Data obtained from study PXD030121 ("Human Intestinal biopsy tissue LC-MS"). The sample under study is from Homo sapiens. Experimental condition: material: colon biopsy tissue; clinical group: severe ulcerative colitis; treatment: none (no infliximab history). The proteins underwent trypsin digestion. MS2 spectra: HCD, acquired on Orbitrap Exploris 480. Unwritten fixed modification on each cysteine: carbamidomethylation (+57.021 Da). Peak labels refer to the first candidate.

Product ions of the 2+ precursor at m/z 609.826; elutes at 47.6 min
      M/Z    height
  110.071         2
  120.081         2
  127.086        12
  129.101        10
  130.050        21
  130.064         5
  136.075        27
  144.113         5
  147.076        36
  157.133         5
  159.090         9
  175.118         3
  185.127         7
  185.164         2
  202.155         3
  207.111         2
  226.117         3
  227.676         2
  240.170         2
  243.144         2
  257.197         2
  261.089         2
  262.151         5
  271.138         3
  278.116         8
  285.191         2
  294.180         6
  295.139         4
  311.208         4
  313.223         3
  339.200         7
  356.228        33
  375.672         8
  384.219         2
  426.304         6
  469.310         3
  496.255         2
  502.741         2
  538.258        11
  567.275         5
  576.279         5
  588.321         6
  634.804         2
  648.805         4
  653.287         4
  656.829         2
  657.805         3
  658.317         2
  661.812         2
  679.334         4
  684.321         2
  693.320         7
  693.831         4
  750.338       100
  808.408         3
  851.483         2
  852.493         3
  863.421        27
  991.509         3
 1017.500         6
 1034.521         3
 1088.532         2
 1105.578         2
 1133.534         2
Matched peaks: 175.118 (y1) | 262.151 (y2) | 538.258 (y4) | 653.287 (y5) | 750.338 (y6) | 375.672 (y6++) | 863.421 (y7) | 1034.521 (y8) | 185.127 (b2) | 356.228 (b3) | 469.310 (b4) | 1017.500 (y8-NH3) | 1088.532 (y9-NH3) | 339.200 (b3-NH3) | 157.133 (a2) | 243.144 (AK(carb) internal) | 257.197 (K(carb)L-CO internal) | 285.191 (K(carb)L internal) | 120.081 (immonium F)
Candidate sequences: {"LAK(carb)LPDFESR": 0.90}
Modified residues: carbamylation on K3
Molecular formula: C54H87N15O17
Backbone bonds with an ion: 7 of 9
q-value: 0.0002
Source protein: Desmoglein-2 (DSG2, Q14126)